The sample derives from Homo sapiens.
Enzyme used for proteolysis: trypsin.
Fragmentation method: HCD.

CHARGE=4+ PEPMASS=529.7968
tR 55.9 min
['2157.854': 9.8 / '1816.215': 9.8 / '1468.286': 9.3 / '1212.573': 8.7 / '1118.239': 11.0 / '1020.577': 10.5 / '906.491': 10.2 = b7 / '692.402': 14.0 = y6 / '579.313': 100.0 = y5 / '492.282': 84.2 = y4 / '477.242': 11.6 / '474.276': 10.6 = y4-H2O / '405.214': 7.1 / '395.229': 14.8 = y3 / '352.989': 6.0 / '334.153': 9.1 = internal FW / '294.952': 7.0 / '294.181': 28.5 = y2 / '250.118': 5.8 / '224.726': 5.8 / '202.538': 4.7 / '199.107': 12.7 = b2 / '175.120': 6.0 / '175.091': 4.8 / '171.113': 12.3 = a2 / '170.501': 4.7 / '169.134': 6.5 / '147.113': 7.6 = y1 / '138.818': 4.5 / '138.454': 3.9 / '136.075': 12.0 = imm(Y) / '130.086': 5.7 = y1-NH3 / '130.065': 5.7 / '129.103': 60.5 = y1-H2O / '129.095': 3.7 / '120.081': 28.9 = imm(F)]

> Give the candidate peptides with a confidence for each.
  TPVKFWFLKNYLSPTFK - high

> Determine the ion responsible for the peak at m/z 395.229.
Ion: y3. m/z: 395.229. Corresponds to the last 3 residues (TFK), charge 1+.

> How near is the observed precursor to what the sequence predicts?
The m/z should be 529.7962 in theory, so the error is +1.1 ppm.

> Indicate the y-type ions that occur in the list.
y1, y2, y3, y4, y5 and y6.

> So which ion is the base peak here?
m/z 579.313 represents y5, namely the last 5 residues (SPTFK), charge 1+.